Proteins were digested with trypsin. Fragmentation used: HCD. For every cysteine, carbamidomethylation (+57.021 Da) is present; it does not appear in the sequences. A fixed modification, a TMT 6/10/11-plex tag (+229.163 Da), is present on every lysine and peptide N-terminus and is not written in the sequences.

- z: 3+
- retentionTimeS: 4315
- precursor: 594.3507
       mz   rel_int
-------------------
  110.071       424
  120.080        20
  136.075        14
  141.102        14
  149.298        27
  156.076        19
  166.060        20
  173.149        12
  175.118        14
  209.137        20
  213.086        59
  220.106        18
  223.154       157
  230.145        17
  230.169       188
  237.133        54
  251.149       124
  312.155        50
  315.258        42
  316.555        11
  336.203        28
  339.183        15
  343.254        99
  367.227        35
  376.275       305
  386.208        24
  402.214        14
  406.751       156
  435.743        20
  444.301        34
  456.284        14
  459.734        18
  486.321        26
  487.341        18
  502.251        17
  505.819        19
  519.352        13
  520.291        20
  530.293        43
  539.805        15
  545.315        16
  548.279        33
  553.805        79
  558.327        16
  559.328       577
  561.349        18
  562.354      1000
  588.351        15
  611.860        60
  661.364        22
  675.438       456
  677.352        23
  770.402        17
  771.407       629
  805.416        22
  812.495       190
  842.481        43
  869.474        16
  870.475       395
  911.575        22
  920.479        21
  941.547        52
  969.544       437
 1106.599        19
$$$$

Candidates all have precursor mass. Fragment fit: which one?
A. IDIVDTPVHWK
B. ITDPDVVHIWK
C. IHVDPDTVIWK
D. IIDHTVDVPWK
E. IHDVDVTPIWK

Answer B: ITDPDVVHIWK. Matched fragment ions of the b and y series: 3 for A, 16 for B, 6 for C, 3 for D and 6 for E.

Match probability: 99%
Peak labels: 562.354 -> y_2, 771.407 -> b_5, 559.328 -> b_3, 675.438 -> y_3, 969.544 -> b_7, 110.071 -> H immonium, 870.475 -> b_6, 376.275 -> y_1, 812.495 -> y_4, 230.169 -> intact tag, 223.154 -> int. HI-CO, 406.751 -> y_4 2+, 251.149 -> int. HI, 343.254 -> b_1, 553.805 -> b_8 2+, 611.860 -> y_8 2+, 213.086 -> int. DP, 237.133 -> int. VH, 941.547 -> a_7, 312.155 -> int. PDV, 842.481 -> a_6, 315.258 -> a_1, 444.301 -> b_2, 548.279 -> int. PDVVH, 336.203 -> int. VVH, 661.364 -> int. PDVVHI, 209.137 -> int. VH-CO, 505.819 -> y_6 2+, 1106.599 -> b_8, 588.351 -> precursor-H2O 3+, 456.284 -> y_5 2+